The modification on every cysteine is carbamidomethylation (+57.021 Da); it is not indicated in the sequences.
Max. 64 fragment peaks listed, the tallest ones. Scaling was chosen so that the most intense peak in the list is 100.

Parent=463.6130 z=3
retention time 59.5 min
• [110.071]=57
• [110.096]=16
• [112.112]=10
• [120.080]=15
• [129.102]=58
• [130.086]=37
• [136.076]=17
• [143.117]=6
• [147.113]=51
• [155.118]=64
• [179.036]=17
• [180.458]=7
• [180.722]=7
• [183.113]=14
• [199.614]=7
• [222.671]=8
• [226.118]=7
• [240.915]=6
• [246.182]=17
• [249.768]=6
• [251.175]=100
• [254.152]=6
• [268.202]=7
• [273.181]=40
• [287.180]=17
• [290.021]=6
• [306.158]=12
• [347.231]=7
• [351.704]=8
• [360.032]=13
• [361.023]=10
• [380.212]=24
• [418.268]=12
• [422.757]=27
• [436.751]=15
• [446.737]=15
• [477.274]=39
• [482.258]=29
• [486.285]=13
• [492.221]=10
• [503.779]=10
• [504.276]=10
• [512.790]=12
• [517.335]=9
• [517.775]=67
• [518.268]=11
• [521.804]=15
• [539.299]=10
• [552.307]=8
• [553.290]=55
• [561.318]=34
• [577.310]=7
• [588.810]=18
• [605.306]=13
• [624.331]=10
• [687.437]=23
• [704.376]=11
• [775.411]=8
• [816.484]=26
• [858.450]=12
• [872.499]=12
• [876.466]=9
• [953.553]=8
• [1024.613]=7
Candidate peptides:
#1 [Delta:H(2)C(2)]-LKPAHEGLVATVK - 80%
#2 another sequence or form - 20%
Explained peaks: 251.175 (b2-NH3) | 129.102 (y1-H2O) | 110.071 (imm. H) | 147.113 (y1) | 477.274 (y9(2+)) | 130.086 (y1-NH3) | 561.318 (y11(2+)) | 816.484 (y8) | 380.212 (b7(2+)) | 687.437 (y7) | 246.182 (y2) | 287.180 (b5(2+)) | 436.751 (b8(2+)) | 521.804 (b10(2+)) | 486.285 (b9(2+)) | 605.306 (int(PAHEGL)) | 418.268 (y4) | 872.499 (b8) | 306.158 (int(PAH)) | 512.790 (y10(2+)) | 504.276 (y10-NH3(2+)) | 492.221 (int(PAHEG)) | 112.112 (a1) | 503.779 (y10-H2O(2+)) | 517.335 (y5) | 552.307 (y11-H2O(2+)) | 351.704 (b6(2+)) | 953.553 (y9) | 347.231 (y3) | 268.202 (b2)

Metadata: enzyme=trypsin. Fragmentation = HCD.